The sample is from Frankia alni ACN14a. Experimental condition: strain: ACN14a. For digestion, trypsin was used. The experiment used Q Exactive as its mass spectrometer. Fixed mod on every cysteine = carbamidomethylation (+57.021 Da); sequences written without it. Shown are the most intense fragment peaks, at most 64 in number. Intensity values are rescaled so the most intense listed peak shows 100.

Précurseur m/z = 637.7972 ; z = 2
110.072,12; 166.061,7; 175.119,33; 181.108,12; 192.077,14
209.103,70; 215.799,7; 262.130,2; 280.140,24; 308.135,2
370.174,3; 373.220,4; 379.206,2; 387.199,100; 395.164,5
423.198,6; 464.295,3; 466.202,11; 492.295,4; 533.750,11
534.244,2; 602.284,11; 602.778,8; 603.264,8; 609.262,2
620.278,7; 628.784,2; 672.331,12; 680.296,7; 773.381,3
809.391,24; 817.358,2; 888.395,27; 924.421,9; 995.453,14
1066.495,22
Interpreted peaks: 175.12 y1 +R | 387.20 y3 +PD | 672.33 y6 +GLD | 809.39 y7 +H | 924.42 y8 +D | 995.45 y9 +A | 1066.50 y10 +A | 533.75 y10 2+ | 602.28 y11 2+ +H | 209.10 b2 +AH | 280.14 b3 +A | 466.20 b5 +AD | 603.26 b6 +H | 888.40 b9 +GLD | 370.17 y3-NH3 | 262.13 b3-H2O | 181.11 a2 | 423.20 int DHGL | 110.07 immonium H
Leading candidate: AHAADHGLDPDR
Confidence: 99%
Modified residues: none; Chemical formula: C52H79N19O19; Calculated monoisotopic mass: 1273.5800 Da; Mass error: -0.1 ppm; Explained intensity: 84%; Backbone bonds with an ion: 8 of 11; Protein's organism: Frankia alni; Observed mass: 1273.580 Da